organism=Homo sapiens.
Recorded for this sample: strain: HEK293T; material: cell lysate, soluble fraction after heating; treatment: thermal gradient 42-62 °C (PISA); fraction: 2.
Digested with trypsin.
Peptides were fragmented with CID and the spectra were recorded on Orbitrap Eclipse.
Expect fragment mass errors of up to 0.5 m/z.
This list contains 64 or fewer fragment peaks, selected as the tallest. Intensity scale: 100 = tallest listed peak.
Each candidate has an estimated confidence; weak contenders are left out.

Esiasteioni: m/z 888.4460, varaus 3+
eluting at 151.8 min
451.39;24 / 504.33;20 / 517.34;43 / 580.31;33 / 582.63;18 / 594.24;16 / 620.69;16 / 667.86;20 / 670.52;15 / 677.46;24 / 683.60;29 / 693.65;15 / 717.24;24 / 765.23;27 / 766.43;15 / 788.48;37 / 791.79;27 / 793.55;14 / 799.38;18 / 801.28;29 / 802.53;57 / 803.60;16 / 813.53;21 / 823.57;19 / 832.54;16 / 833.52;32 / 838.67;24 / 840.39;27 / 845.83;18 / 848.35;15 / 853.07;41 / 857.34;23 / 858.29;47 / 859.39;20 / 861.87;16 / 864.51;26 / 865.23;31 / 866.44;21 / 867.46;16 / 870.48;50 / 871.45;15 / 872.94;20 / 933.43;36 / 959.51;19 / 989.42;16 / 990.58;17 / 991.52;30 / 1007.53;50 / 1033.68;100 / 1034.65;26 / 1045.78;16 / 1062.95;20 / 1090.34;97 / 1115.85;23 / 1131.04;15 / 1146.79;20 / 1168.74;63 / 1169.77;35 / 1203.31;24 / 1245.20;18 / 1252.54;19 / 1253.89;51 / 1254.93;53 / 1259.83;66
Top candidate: [TMTpro]-QYFSEMPWLAVPYTDEARR
Est. probability: 90%
Modified residues: a TMTpro tag on the N-terminus; Error: -0.5 ppm; Explained intensity: 14%; Backbone bonds with an ion: 4 of 18; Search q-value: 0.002; From protein: Nucleoredoxin (NXN, Q6DKJ4); Residues: 245-263; Organism: Homo sapiens
Annotation: y(8) = 1007.53, y(8)^2 = 504.33, y(14)^2 = 853.07, b(5) = 959.51, b(6) = 1090.34, b(18)^2 = 1245.20, y(8)-H2O = 989.42